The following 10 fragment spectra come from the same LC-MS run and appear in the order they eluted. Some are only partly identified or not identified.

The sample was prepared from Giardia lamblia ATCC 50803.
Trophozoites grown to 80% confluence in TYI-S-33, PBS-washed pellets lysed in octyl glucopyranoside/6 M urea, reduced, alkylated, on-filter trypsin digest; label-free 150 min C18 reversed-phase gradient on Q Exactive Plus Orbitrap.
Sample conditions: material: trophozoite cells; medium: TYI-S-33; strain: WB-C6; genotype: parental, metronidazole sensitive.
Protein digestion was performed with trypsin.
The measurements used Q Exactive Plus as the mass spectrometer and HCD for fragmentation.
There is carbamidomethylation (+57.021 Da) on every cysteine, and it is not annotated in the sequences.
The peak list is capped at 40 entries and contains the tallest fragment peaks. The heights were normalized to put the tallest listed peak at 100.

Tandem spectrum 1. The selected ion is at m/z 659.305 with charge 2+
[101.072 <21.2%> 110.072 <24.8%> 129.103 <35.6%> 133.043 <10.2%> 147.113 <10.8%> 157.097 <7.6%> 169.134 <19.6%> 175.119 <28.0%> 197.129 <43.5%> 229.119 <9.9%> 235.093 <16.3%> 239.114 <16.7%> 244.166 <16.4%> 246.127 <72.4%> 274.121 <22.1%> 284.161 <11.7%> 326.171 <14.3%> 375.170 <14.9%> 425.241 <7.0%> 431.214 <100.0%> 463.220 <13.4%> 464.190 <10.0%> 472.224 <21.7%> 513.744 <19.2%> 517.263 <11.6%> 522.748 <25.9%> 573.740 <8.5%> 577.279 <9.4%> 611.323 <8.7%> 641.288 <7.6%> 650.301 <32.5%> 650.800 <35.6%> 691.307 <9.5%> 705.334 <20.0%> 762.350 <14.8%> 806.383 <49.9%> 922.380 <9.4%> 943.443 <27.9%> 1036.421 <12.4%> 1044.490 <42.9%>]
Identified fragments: 101.07 [imm Q]; 110.07 [imm H]; 133.04 [a1]; 175.12 [y1]; 239.11 [int TH]; 246.13 [a2]; 274.12 [b2]; 375.17 [b3]; 463.22 [y7-18(2+)]; 464.19 [y3]; 472.22 [y7(2+)]; 513.74 [y8-18(2+)]; 522.75 [y8(2+)]; 577.28 [y4]; 650.30 [prec-18(2+)]; 650.80 [prec-18(2+) isotope]; 705.33 [y5]; 806.38 [y6]; 943.44 [y7]; 1044.49 [y8]
Suggested sequence: CITHTQICER
Conf.: 0.99

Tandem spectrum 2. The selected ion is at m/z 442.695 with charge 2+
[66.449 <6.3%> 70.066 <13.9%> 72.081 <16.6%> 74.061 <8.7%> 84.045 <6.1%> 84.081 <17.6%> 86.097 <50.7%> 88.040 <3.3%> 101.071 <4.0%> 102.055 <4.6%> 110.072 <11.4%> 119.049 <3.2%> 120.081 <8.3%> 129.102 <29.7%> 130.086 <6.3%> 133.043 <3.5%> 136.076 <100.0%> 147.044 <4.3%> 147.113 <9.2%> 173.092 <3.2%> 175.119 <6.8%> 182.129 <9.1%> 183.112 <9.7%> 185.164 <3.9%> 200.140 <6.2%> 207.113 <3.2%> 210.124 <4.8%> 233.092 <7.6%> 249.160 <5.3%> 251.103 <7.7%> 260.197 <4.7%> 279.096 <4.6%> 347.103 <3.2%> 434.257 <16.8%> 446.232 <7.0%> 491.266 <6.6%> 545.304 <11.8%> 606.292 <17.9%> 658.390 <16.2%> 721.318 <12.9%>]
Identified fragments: 84.08 [imm K-17]; 86.10 [imm L/I]; 88.04 [imm D]; 129.10 [y1-18]; 130.09 [y1-17]; 133.04 [imm C(cam)]; 136.08 [imm Y]; 147.11 [y1]; 251.10 [a2]; 260.20 [y2]; 279.10 [b2]; 347.10 [int DAC]; 491.27 [y4]; 606.29 [y5]; 721.32 [y6]
Suggested sequence: YDDACIK
Conf.: 0.99

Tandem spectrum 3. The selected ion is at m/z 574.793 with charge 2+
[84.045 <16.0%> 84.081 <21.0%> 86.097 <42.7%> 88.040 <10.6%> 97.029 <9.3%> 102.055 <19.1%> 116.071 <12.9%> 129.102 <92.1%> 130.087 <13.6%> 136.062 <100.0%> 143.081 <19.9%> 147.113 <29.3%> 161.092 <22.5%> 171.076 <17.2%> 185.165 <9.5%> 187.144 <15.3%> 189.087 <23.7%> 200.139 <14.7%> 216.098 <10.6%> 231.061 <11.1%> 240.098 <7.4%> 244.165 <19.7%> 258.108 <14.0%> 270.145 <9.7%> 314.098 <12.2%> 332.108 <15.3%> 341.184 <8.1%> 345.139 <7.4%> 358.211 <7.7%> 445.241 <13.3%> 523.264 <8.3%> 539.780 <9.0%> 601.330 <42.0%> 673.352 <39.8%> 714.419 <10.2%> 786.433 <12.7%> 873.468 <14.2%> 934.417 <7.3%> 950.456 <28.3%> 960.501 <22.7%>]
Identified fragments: 84.05 [imm E-18]; 84.08 [imm K-17]; 86.10 [imm L/I]; 102.06 [imm E]; 129.10 [y1-18]; 130.09 [y1-17]; 147.11 [y1]; 161.09 [a2]; 171.08 [b2-18]; 189.09 [b2]; 244.17 [y2]; 258.11 [b3-18]; 341.18 [y3-17]; 345.14 [b4-18]; 358.21 [y3]; 445.24 [y4]; 673.35 [y6]; 786.43 [y7]; 873.47 [y8]; 960.50 [y9]
Suggested sequence: STSSLVESNPK
Conf.: 0.99

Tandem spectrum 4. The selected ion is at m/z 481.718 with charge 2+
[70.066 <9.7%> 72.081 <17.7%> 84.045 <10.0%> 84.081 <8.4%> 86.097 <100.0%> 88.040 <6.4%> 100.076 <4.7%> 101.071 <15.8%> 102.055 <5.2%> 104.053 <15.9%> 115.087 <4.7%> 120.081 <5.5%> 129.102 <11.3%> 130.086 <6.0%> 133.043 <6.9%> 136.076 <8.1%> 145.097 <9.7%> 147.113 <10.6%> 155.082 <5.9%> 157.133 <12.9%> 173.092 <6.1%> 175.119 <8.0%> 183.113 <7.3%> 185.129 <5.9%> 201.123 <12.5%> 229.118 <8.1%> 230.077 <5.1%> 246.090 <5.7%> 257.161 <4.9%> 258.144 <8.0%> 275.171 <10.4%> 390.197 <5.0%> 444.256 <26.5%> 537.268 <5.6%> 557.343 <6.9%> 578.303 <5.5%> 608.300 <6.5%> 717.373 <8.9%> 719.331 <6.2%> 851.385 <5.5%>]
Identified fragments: 84.08 [imm K-17]; 88.04 [imm D]; 104.05 [imm M]; 129.10 [y1-18]; 130.09 [y1-17]; 136.08 [imm Y]; 145.10 [a2]; 147.11 [y1]; 155.08 [b2-18]; 173.09 [b2]
Suggested sequence: ATAMYYDK
Conf.: 0.90

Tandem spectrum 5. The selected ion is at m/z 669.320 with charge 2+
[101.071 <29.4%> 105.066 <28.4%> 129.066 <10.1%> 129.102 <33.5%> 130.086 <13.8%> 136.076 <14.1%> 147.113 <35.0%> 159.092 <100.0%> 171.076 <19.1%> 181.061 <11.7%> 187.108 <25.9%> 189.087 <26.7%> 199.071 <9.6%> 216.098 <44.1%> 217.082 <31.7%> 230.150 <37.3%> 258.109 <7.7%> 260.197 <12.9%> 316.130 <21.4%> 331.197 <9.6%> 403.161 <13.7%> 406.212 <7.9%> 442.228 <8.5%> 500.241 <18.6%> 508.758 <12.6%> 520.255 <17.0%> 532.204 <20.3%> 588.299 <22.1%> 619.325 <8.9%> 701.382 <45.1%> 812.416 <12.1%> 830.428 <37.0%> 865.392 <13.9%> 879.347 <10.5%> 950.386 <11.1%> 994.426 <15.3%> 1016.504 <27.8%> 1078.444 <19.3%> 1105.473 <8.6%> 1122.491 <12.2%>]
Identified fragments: 101.07 [imm Q]; 129.10 [y1-18]; 130.09 [y1-17]; 136.08 [imm Y]; 147.11 [y1]; 260.20 [y2]; 879.35 [b7]; 950.39 [b8]; 1078.44 [b9]
Suggested sequence: YDREDAEAQLK
Conf.: 0.90
Likely co-fragmented peptide: SQQEDMVNMQK (2+, m/z 669.29): 216.10 [b2]; 406.21 [y3]; 520.26 [y4]; 619.33 [y5]; 865.39 [y7]; 1122.49 [y9]

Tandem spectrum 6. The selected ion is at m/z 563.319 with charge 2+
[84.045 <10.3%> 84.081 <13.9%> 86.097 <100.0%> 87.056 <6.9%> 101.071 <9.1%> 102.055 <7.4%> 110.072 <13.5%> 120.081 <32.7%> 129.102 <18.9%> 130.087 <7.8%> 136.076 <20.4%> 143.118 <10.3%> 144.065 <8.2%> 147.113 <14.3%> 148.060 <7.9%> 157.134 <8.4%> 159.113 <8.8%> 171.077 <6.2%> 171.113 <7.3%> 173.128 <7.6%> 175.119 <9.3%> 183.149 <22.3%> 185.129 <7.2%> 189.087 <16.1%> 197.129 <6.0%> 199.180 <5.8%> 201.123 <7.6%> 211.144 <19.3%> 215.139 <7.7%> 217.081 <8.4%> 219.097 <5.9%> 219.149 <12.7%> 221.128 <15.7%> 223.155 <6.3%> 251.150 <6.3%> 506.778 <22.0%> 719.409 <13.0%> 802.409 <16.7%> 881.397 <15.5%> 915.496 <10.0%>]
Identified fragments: 84.05 [imm E-18]; 84.08 [imm K-17]; 86.10 [imm L/I]; 102.06 [imm E]; 110.07 [imm H]; 120.08 [imm F]; 129.10 [y1-18]; 130.09 [y1-17]; 147.11 [y1]; 183.15 [a2]; 211.14 [b2]; 223.16 [int HI-28]; 251.15 [int HI]; 506.78 [y8(2+)]; 802.41 [y6]; 915.50 [y7]
Suggested sequence: LPLFEEHIK
Conf.: 0.99

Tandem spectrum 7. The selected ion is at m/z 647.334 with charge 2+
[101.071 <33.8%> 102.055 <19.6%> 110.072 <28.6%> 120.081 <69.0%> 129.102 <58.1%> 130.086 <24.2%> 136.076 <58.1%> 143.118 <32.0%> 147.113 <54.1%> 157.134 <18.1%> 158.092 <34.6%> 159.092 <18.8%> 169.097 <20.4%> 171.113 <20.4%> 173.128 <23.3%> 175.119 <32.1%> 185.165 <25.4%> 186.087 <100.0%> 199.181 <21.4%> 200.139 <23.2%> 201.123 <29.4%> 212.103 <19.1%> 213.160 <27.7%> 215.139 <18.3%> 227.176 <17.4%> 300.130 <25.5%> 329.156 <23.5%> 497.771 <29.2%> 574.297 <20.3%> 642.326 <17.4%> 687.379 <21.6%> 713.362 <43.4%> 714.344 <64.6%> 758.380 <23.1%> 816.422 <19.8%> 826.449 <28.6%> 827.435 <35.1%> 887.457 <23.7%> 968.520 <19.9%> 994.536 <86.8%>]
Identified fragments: 120.08 [imm F]; 129.10 [y1-18]; 130.09 [y1-17]; 147.11 [y1]; 158.09 [a2]; 186.09 [b2]; 300.13 [b3]; 497.77 [y9(2+)]; 642.33 [y5]; 713.36 [y6]; 826.45 [y7]; 994.54 [y9]
Suggested sequence: NANPAIANFSFK
Conf.: 0.99

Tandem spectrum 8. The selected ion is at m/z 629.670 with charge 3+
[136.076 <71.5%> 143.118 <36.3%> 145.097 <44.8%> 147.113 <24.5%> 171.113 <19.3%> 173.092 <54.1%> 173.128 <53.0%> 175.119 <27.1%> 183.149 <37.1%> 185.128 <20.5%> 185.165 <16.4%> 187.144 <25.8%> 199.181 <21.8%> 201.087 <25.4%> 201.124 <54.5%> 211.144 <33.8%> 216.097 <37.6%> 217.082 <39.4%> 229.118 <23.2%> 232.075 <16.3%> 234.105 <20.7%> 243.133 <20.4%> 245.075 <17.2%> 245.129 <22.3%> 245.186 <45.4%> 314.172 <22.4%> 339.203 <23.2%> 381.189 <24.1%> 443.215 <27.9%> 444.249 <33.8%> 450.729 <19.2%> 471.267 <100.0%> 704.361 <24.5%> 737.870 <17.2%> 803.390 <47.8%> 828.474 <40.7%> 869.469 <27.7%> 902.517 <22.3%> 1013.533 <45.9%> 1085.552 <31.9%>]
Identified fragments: 173.13 [a2]; 175.12 [y1]; 201.12 [b2]; 216.10 [int GSA]; 339.20 [int IPAG]; 471.27 [y5]; 828.47 [y8]
Suggested sequence: SLGSAVSGALDTPFIPAGAR
Conf.: 0.60
Alternatives: other (confidence 0.40)

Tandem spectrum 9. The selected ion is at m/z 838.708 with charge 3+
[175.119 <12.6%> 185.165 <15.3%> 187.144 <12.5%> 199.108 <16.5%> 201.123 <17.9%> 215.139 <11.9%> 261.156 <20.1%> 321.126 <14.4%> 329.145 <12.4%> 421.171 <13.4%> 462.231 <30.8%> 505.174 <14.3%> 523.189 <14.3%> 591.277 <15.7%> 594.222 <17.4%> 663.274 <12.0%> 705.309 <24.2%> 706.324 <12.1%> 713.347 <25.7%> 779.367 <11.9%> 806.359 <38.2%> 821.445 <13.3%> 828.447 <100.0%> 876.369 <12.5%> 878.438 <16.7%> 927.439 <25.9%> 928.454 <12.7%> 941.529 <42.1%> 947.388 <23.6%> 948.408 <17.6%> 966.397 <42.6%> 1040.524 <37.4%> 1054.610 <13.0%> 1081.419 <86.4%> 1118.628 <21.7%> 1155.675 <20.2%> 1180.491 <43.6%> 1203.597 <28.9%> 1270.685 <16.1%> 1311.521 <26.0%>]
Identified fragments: 261.16 [y3]; 329.15 [b4]; 462.23 [y5]; 505.17 [int CTNE]; 591.28 [y6]; 705.31 [y7]; 713.35 [b8]; 806.36 [y8]; 927.44 [b10]; 966.40 [y9]; 1040.52 [b11]; 1081.42 [y10]; 1180.49 [y11]; 1203.60 [b12]; 1311.52 [y12]
Suggested sequence: AGAELDGVVDLYMVDCTNESNGGK
Conf.: 0.99

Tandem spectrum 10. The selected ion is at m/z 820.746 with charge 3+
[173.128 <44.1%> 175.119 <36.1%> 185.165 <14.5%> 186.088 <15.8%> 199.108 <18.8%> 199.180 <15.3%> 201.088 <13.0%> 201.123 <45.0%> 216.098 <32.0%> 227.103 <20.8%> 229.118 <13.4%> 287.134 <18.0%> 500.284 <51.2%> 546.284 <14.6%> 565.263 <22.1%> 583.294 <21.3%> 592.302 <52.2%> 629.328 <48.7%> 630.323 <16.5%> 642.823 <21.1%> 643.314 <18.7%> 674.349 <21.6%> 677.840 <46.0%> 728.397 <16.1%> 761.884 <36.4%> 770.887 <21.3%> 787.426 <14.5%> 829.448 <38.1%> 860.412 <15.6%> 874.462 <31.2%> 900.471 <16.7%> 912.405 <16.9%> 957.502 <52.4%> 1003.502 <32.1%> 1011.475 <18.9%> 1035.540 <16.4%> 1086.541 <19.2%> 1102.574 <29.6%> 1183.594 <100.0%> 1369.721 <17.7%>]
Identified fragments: 173.13 [a2]; 175.12 [y1]; 186.09 [int GQ]; 199.11 [int TP]; 201.09 [int EA]; 201.12 [b2]; 227.10 [int PE]; 229.12 [int VE]; 287.13 [int GQT]; 500.28 [y4]; 565.26 [b5]; 583.29 [y11-18(2+)]; 592.30 [y11(2+)]; 629.33 [y5]; 642.82 [y12(2+)]; 728.40 [y6]; 829.45 [y7]; 860.41 [b8-18]; 900.47 [y8]; 957.50 [y9]; 1086.54 [y10]; 1183.59 [y11]
Suggested sequence: SLSNYIEAIGQTPEGATVEPLDR
Conf.: 0.99